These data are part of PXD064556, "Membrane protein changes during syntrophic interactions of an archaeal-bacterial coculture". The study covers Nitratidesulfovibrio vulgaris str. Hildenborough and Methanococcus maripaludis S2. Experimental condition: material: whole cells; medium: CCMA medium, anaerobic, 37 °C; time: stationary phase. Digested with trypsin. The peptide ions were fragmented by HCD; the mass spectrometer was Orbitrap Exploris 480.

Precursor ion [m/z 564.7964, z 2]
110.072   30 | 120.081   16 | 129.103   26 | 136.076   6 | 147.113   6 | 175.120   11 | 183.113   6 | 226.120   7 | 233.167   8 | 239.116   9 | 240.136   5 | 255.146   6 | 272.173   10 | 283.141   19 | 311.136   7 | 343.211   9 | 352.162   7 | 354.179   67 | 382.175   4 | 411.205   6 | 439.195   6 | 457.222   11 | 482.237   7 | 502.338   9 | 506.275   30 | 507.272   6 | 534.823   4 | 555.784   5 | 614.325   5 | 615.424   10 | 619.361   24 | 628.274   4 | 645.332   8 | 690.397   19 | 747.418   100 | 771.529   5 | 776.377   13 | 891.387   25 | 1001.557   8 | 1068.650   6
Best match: AGN(-nh3)GVGAIYAPR [more likely than not]
What each peak is:
immonium Y	136.08
y1	175.12
y2-17	255.15
y2	272.17
int. GN(-nh3)GV	311.14
y3	343.21
a5	354.18
b5	382.18
b6	439.20
y4	506.28
y5	619.36
y6	690.40
y7	747.42